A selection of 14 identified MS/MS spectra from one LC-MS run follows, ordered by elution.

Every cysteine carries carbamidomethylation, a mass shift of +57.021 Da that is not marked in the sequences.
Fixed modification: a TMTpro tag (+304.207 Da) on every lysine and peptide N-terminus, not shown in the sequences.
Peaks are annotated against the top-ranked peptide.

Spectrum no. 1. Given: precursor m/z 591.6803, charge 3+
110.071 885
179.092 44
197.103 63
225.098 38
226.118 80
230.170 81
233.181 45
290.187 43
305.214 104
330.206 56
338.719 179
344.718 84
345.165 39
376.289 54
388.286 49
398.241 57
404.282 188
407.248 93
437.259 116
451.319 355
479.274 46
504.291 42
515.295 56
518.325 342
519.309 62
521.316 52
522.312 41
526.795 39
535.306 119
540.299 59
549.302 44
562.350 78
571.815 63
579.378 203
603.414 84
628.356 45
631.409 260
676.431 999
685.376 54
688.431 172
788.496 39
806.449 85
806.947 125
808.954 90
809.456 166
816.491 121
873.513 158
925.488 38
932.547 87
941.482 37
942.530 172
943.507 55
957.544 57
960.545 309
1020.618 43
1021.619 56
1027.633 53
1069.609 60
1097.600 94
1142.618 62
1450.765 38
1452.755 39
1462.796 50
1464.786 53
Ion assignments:
y1+: 451.319
y2+: 579.378
y3+: 676.431
y3++: 338.719
y4++: 407.248
y6+: 957.544
y6++: 479.274
y8+: 1142.618
y8++: 571.815
y9++: 628.356
y10++: 685.376
b1+: 404.282
b2+: 518.325
b3+: 631.409
b4+: 688.431
b5+: 816.491
b6+: 873.513
b7+: 960.545
b8+: 1097.600
b8++: 549.302
y2-NH3+: 562.350
y3-NH3++: 330.206
b7-H2O+: 942.530
b7-NH3+: 943.507
b8-H2O++: 540.299
a1+: 376.289
a3+: 603.414
a5+: 788.496
a7+: 932.547
a8+: 1069.609
int(SH-CO): 197.103
int(SH): 225.098
int(PQ): 226.118
Imm-H: 110.071
whole tag: 305.214
Assignment: VNIGQGSHPQK (confidence 99%)
PTMs: only the fixed ones | Calculated monoisotopic mass: 1772.0190 Da | Precursor error: +0.0 ppm | Observed mass: 1772.019 Da

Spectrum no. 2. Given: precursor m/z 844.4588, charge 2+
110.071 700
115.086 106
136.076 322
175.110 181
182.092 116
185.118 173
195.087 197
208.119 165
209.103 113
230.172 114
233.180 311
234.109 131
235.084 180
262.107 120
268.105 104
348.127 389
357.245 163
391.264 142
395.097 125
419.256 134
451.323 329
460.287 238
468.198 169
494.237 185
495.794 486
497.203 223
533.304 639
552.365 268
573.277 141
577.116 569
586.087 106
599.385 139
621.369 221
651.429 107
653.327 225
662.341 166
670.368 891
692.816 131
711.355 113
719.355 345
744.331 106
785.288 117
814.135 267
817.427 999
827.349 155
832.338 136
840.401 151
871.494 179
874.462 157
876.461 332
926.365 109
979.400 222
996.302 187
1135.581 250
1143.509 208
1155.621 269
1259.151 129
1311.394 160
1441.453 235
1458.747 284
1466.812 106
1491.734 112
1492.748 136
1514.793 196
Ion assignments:
y1+: 451.323
y2+: 552.365
y5+: 871.494
y7+: 1155.621
b1+: 419.256
b2+: 533.304
b3+: 670.368
b4+: 817.427
b3-NH3+: 653.327
a1+: 391.264
Imm-H: 110.071
Assignment: NNHFSTMTK (confidence 99%)
PTMs: only the fixed ones | Calculated monoisotopic mass: 1686.9009 Da | Precursor error: +1.3 ppm | Observed mass: 1686.903 Da

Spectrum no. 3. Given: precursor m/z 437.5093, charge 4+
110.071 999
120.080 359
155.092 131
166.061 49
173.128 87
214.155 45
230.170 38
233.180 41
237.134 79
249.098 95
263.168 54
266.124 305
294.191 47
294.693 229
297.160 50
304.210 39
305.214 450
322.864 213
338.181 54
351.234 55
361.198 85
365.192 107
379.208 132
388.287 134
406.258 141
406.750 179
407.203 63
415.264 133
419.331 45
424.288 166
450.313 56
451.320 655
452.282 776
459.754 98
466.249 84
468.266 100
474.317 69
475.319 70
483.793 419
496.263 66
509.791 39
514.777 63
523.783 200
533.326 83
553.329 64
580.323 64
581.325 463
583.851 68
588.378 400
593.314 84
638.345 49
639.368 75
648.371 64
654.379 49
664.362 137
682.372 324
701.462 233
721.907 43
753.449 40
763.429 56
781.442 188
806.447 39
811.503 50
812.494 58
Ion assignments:
y1+: 451.320
y2+: 588.378
y2++: 294.693
y3+: 701.462
y3++: 351.234
y4++: 415.264
y5++: 483.793
y5+++: 322.864
y6++: 533.326
y7++: 583.851
y8++: 648.371
b1+: 452.282
b2+: 581.325
b3+: 682.372
b4+: 781.442
b5++: 459.754
b6++: 523.783
b7++: 580.323
y4-NH3+: 812.494
y4-NH3++: 406.750
y8-H2O++: 639.368
b3-H2O+: 664.362
b4-H2O+: 763.429
b6-H2O++: 514.777
a1+: 424.288
a2+: 553.329
a3+: 654.379
a4+: 753.449
int(VH): 237.134
int(HQ): 266.124
int(TVH): 338.181
int(VHQ): 365.192
int(HQI): 379.208
Imm-H: 110.071
Imm-F: 120.080
whole tag: 305.214
Assignment: FETVHQIHK (confidence 99%)
PTMs: only the fixed ones | Calculated monoisotopic mass: 1746.0074 Da | Precursor error: +0.4 ppm | Observed mass: 1746.008 Da

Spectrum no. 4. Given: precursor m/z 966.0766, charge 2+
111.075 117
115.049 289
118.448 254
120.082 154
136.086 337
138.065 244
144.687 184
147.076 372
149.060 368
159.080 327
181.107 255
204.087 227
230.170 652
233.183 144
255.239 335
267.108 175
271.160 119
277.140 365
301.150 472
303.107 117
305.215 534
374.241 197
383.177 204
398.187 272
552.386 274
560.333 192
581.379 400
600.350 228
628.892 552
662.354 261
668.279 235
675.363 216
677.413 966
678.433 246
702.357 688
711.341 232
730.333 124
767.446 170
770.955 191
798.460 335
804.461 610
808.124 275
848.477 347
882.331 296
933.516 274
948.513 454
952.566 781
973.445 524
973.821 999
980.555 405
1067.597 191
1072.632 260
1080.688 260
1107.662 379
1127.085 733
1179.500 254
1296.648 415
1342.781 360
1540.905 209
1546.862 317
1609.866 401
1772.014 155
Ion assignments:
y3+: 677.413
y5++: 628.892
b3+: 560.333
b4+: 675.363
b5+: 1107.662
Imm-F: 120.082
whole tag: 305.215
Assignment: SPADKFPEK (confidence 90%)
PTMs: only the fixed ones | Calculated monoisotopic mass: 1930.1345 Da | Precursor error: +2.1 ppm | Observed mass: 1930.139 Da

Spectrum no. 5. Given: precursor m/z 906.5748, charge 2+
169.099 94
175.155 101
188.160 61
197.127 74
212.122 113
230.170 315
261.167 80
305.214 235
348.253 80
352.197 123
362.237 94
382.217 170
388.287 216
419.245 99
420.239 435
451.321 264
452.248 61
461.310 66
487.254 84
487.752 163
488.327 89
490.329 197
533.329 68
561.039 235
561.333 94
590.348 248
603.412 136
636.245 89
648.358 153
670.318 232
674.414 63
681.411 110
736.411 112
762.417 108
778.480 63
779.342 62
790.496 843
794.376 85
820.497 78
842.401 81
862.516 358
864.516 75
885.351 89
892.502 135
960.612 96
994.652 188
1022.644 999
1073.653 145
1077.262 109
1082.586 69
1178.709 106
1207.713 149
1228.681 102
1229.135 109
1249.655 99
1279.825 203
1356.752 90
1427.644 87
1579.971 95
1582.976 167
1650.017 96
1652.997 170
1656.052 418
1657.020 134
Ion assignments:
y1+: 451.321
y4+: 790.496
y6+: 1279.825
b1+: 420.239
b2+: 533.329
b3+: 590.348
b4+: 1022.644
b7++: 681.411
a4+: 994.652
int(IGK): 603.412
whole tag: 305.214
Assignment: DIGKPIEK (confidence 95%)
PTMs: only the fixed ones | Calculated monoisotopic mass: 1811.1338 Da | Precursor error: +0.7 ppm | Observed mass: 1811.135 Da

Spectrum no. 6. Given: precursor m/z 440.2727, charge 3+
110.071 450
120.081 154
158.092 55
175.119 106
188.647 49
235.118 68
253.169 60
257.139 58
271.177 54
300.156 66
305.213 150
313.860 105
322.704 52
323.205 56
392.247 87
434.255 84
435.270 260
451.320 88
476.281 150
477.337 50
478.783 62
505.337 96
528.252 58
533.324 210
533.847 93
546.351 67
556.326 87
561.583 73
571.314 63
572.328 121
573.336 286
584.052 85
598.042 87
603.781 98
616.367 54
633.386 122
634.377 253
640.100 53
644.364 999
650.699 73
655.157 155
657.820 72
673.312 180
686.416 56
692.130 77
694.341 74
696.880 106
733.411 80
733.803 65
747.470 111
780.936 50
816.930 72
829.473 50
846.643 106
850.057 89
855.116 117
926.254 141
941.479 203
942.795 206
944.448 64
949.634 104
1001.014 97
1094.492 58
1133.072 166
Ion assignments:
y1+: 175.119
y4+: 476.281
y5+: 573.336
y6+: 686.416
b1+: 392.247
b2+: 505.337
b3+: 633.386
y1-NH3+: 158.092
b3-NH3+: 616.367
a2+: 477.337
whole tag: 305.213
Assignment: SIQLPTTVR (confidence 90%)
PTMs: only the fixed ones | Calculated monoisotopic mass: 1317.7941 Da | Precursor error: +1.7 ppm | Observed mass: 1317.796 Da

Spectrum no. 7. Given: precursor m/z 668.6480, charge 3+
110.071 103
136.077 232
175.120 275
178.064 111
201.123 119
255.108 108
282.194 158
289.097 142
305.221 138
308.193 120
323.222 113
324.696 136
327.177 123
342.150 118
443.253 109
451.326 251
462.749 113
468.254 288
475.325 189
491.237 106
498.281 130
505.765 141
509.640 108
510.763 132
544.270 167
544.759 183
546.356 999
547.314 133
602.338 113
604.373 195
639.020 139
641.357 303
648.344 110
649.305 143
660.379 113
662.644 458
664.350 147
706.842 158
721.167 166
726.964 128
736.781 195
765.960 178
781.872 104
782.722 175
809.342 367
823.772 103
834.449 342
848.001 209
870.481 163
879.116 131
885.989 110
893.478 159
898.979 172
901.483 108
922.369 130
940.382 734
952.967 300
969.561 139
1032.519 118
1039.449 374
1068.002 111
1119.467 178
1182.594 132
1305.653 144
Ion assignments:
y1+: 175.120
y4+: 491.237
y6+: 649.305
y7+: 809.342
y8+: 940.382
y9+: 1039.449
b2+: 475.325
b3+: 546.356
b5+: 834.449
y8-H2O+: 922.369
prec-H2O+++: 662.644
int(GAC): 289.097
Assignment: LGACQMVMCGTGMQR (confidence 99%)
PTMs: only the fixed ones | Calculated monoisotopic mass: 2002.9204 Da | Precursor error: +0.9 ppm | Observed mass: 2002.922 Da

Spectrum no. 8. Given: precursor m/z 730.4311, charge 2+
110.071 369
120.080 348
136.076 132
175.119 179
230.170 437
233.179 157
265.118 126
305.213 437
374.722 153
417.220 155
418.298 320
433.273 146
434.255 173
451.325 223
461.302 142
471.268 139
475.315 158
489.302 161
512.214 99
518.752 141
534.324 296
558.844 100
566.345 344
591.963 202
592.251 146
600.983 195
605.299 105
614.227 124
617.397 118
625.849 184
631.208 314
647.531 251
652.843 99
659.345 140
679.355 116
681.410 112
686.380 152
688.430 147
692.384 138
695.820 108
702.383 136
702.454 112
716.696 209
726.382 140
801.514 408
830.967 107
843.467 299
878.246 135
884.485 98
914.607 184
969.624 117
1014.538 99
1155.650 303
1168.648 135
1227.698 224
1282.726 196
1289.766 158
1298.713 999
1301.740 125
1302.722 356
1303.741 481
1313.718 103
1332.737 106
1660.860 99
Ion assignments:
y1+: 175.119
y4+: 417.220
y6+: 659.345
y8+: 843.467
b1+: 418.298
b3+: 617.397
b4+: 688.430
b5+: 801.514
b6+: 914.607
whole tag: 305.213
Assignment: LAQALLEQGGR (confidence 99%)
PTMs: only the fixed ones | Calculated monoisotopic mass: 1458.8479 Da | Precursor error: -0.2 ppm | Observed mass: 1458.848 Da

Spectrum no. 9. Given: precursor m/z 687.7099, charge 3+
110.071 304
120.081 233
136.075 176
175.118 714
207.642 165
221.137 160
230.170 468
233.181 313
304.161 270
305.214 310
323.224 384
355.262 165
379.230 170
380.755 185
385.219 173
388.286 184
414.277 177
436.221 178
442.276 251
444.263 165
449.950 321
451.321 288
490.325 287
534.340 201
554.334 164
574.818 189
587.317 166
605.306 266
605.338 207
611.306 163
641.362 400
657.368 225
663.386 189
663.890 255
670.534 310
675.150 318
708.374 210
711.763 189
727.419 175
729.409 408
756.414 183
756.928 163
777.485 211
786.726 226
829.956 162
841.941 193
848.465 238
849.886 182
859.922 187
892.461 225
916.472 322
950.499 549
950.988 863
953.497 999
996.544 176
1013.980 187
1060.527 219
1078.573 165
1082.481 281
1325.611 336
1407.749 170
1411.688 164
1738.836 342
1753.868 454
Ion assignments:
y1+: 175.118
y2+: 304.161
y5+: 605.306
y9+: 1082.481
b3++: 490.325
b6++: 663.386
b9++: 829.956
y3-H2O+: 385.219
whole tag: 305.214
b6++ 13C: 663.890
Assignment: KLESQMMAMVER (confidence 90%)
PTMs: only the fixed ones | Calculated monoisotopic mass: 2060.1078 Da | Precursor error: +0.0 ppm | Observed mass: 2060.108 Da

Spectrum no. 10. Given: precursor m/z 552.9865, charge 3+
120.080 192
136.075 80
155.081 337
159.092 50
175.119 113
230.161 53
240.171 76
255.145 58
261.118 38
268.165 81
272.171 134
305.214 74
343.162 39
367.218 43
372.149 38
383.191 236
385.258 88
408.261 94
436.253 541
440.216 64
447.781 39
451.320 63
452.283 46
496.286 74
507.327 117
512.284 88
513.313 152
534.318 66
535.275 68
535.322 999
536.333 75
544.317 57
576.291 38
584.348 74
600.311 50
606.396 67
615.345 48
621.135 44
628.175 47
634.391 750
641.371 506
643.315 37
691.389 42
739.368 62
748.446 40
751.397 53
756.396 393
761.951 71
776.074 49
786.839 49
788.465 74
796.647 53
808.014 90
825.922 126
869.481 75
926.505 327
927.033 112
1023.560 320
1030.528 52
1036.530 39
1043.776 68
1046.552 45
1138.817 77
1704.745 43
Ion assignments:
y1+: 175.119
y2+: 272.171
y3+: 385.258
y4+: 513.313
y5+: 584.348
y6+: 641.371
y7+: 756.396
y8+: 869.481
y9+: 926.505
y10+: 1023.560
y10++: 512.284
b1+: 436.253
b2+: 535.322
b3+: 634.391
b5+: 788.465
y2-NH3+: 255.145
y4-NH3+: 496.286
y7-NH3+: 739.368
a1+: 408.261
a2+: 507.327
a3+: 606.396
int(PG): 155.081
int(PGL): 268.165
int(GLDG): 343.162
int(DGAQ): 372.149
int(PGLD): 383.191
int(PGLDG): 440.216
whole tag: 305.214
Assignment: MVVPGLDGAQIPR (confidence 99%)
PTMs: only the fixed ones | Calculated monoisotopic mass: 1655.9354 Da | Precursor error: +1.4 ppm | Observed mass: 1655.938 Da

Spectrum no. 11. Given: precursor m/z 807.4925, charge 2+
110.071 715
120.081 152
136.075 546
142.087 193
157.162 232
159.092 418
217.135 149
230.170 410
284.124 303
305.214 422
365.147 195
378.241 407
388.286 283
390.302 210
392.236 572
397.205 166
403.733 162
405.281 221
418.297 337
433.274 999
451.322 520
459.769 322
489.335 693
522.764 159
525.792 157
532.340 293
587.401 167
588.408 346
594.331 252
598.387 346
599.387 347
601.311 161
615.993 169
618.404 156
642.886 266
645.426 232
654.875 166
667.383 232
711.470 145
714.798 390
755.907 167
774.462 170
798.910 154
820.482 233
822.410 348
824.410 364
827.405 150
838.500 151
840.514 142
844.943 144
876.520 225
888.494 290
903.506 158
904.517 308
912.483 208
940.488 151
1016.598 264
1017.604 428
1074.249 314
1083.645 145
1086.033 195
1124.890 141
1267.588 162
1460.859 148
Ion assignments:
y1+: 451.322
y2+: 598.387
y3+: 711.470
y4+: 840.514
b1+: 433.274
b2+: 532.340
b3+: 645.426
b4+: 774.462
b5+: 903.506
b6+: 1016.598
a1+: 405.281
Imm-F: 120.081
whole tag: 305.214
Assignment: QVLEELFK (confidence 90%) or QVIEELFK (confidence 10%)
The sequence fits with Ile and with Leu.
PTMs: only the fixed ones | Calculated monoisotopic mass: 1612.9685 Da | Precursor error: +1.2 ppm | Observed mass: 1612.970 Da

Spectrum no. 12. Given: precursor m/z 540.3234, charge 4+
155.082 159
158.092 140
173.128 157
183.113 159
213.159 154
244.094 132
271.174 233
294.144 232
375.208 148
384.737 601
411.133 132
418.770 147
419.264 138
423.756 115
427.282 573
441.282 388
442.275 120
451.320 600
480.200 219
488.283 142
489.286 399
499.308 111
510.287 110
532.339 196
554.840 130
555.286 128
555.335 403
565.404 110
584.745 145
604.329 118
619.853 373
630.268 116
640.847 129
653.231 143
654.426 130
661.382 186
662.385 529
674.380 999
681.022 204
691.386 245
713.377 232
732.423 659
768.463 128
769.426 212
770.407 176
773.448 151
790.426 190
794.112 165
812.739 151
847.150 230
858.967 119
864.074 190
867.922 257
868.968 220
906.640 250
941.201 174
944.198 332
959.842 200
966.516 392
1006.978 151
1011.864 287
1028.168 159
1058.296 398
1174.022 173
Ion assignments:
y1+: 451.320
b1+: 442.275
b2++: 271.174
b3+: 654.426
b4+: 768.463
b4++: 384.737
b5++: 441.282
b7++: 555.335
b8++: 619.853
Assignment: HVLNLLDEIENIK (confidence 99%)
PTMs: only the fixed ones | Calculated monoisotopic mass: 2157.2654 Da | Precursor error: -0.4 ppm | Observed mass: 2157.264 Da
Apparently also in the isolation window: NLEAIVSVIAER (3+), giving y4+ 488.283, b2+ 532.339, b3+ 661.382, y6+ 674.380, b4+ 732.423, y7+ 773.448

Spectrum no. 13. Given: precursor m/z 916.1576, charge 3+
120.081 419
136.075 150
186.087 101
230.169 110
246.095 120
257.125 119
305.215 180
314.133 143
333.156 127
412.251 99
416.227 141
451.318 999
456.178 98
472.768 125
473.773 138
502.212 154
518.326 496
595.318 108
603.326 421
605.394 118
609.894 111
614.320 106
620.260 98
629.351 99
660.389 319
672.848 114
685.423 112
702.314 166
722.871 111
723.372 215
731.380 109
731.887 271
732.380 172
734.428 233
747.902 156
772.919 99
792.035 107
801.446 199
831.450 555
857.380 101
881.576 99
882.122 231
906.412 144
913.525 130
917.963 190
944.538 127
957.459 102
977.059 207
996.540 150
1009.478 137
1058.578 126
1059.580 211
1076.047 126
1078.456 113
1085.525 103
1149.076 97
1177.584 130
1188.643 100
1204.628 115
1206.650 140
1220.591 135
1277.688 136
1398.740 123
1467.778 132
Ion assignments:
y1+: 451.318
y3+: 685.423
y5+: 913.525
b2+: 518.326
b5+: 831.450
b6+: 944.538
b7+: 1058.578
int(ANA): 257.125
int(PTD): 314.133
int(NFA): 333.156
Imm-F: 120.081
whole tag: 305.215
Assignment: NVPTDINFANAVSDALDSFK (confidence 90%)
PTMs: only the fixed ones | Calculated monoisotopic mass: 2745.4471 Da | Precursor error: +1.4 ppm | Observed mass: 2745.451 Da

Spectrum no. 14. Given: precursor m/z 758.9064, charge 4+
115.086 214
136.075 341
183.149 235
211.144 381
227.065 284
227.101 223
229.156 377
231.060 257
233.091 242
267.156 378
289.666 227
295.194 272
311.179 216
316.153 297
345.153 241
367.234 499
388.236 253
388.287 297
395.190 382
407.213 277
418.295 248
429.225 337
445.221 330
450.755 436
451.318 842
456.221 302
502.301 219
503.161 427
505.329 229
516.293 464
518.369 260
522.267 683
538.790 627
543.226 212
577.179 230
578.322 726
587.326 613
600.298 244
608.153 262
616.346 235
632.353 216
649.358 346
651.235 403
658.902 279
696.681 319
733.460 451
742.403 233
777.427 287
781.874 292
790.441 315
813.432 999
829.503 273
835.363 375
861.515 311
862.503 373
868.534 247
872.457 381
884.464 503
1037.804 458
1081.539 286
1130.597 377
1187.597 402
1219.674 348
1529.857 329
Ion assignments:
y4+: 516.293
y5+: 587.326
y7+: 813.432
y7++: 407.213
y8+: 884.464
b2+: 578.322
b3+: 649.358
b4+: 777.427
b8-NH3+: 1130.597
int(PEAP): 395.190
Imm-Y: 136.075
Assignment: SWAQELGAPIISIDYSLAPEAPFPR (confidence 90%)
PTMs: only the fixed ones | Calculated monoisotopic mass: 3031.5980 Da | Precursor error: -0.5 ppm | Observed mass: 3031.596 Da

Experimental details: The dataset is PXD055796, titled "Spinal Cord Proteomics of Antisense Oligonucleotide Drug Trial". Sample from Homo sapiens. Conditions of this sample: run type: fraction series; material: spinal cord tissue; extract: high-pH reversed-phase peptide fraction; fraction: 05. Proteolytic enzyme: trypsin. The fragmentation method was HCD, and the measurements were made on Orbitrap Astral.